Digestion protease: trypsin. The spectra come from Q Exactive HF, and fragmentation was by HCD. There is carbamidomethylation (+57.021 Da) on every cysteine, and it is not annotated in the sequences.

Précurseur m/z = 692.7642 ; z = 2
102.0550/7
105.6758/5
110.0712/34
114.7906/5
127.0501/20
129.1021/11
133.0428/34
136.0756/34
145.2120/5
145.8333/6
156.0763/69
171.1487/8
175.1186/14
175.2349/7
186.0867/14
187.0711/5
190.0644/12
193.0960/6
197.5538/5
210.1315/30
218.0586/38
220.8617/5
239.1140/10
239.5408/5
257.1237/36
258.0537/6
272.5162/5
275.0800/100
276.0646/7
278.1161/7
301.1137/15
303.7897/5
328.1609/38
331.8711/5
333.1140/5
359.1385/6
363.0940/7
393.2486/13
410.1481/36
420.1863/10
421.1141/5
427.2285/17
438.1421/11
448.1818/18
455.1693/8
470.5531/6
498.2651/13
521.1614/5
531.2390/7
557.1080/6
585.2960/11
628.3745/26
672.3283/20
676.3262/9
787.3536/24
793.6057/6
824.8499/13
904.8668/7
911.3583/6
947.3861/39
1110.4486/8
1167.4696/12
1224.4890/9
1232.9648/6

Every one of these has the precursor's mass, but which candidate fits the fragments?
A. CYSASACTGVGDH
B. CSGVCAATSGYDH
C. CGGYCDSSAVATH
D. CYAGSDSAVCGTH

Best fit: C
Matched b and y ions: 2 for A, 2 for B, 15 for C and 4 for D.

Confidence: firm
Assigned peaks: imm(H) 110.0712, a1 133.0428, imm(Y) 136.0756, y1 156.0763, a2 190.0644, b2 218.0586, y2-H2O 239.1140, y2 257.1237, b3 275.0800, internal-CD 276.0646, y3 328.1609, internal-CDS 363.0940, a4 410.1481, y4 427.2285, b4 438.1421, y5 498.2651, y6 585.2960, y7 672.3283, y8 787.3536, y9 947.3861, y10 1110.4486, y11 1167.4696, y12 1224.4890